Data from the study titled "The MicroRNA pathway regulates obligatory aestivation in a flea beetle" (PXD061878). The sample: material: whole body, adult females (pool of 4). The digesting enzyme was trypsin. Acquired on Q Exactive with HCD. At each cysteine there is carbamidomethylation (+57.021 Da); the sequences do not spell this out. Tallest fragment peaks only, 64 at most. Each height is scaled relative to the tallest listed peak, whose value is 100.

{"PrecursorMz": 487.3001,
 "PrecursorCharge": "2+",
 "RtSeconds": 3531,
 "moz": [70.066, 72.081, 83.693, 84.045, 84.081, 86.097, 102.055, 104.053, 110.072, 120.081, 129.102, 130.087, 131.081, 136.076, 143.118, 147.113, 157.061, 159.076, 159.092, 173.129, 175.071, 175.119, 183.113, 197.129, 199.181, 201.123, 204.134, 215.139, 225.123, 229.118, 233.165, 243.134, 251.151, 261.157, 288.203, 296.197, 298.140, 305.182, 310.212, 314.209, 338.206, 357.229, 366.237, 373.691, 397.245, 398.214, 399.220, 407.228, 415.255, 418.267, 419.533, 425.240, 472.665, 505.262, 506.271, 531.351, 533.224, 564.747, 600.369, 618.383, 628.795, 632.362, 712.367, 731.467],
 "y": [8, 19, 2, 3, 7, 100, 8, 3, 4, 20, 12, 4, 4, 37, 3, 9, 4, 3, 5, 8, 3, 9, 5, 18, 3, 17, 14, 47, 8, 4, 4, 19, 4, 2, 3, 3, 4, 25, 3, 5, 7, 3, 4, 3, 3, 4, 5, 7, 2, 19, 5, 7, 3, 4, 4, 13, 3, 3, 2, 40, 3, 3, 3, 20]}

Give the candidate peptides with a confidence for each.
ELLSLLTGK
Match probability: 0.99

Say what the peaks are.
{"147.113": "y1", "204.134": "y2", "305.182": "y3", "418.267": "y4", "531.351": "y5", "618.383": "y6", "731.467": "y7", "366.237": "y7++", "243.134": "b2", "129.102": "y1-H2O", "130.087": "y1-NH3", "201.123": "y4-NH3++", "600.369": "y6-H2O", "357.229": "y7-H2O++", "225.123": "b2-H2O", "338.206": "b3-H2O", "425.240": "b4-H2O", "102.055": "a1", "215.139": "a2", "131.081": "int. TG-CO", "159.076": "int. TG", "296.197": "int. LLS-H2O", "314.209": "int. LLS", "415.255": "int. SLLT", "84.045": "immonium E-H2O", "84.081": "immonium K-NH3", "86.097": "immonium L/I"}

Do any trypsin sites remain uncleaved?
Zero.

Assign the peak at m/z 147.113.
m/z 147.113 is assigned as y1, that is, the last residue (K), charge 1+.

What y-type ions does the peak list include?
y1, y2, y3, y4, y5, y6 and y7.

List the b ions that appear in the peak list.
b2.